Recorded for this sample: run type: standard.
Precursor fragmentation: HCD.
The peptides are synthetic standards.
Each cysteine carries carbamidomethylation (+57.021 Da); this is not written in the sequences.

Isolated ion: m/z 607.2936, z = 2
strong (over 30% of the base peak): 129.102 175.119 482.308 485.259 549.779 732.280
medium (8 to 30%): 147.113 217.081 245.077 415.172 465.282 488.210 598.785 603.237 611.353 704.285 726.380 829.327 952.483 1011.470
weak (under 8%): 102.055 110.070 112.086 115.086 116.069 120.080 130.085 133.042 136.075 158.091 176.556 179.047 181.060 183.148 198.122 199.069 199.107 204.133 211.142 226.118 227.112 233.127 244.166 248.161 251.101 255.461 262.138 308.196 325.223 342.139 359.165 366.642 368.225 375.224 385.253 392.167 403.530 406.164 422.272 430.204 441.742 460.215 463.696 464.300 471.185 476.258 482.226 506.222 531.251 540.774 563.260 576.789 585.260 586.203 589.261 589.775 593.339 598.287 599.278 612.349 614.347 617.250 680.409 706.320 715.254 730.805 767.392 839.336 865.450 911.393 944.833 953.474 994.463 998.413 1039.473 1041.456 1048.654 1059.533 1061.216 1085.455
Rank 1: DESRDEPPIR, 99%
Precursor mass error: -0.7 ppm
Explained intensity: 73%
Backbone bonds with an ion: 9 of 9
Peak annotations: 102.055 is imm. E | 112.086 is imm. R-NH3 | 158.091 is y1-NH3 | 175.119 is y1 | 183.148 is PI-CO internal | 211.142 is PI internal | 217.081 is a2 | 245.077 is b2 | 308.196 is PPI internal | 359.165 is SRD internal | 366.642 is b6^2+ | 368.225 is y3-NH3 | 385.253 is y3 | 406.164 is b7-H2O^2+ | 415.172 is b7^2+ | 441.742 is y7^2+ | 460.215 is a4 | 463.696 is b8^2+ | 464.300 is y4-H2O | 465.282 is y4-NH3 | 471.185 is b4-NH3 | 476.258 is y8-H2O^2+ | 482.308 is y4 | 485.259 is y8^2+ | 488.210 is b4 | 540.774 is y9-H2O^2+ | 549.779 is y9^2+ | 593.339 is y5-H2O | 598.287 is precursor-H2O^2+ | 598.785 is precursor-NH3^2+ | 603.237 is b5 | 611.353 is y5 | 704.285 is a6 | 715.254 is b6-NH3 | 726.380 is y6 | 732.280 is b6 | 829.327 is b7 | 865.450 is y7-NH3 | 952.483 is y8-NH3 | 1011.470 is a9 | 1039.473 is b9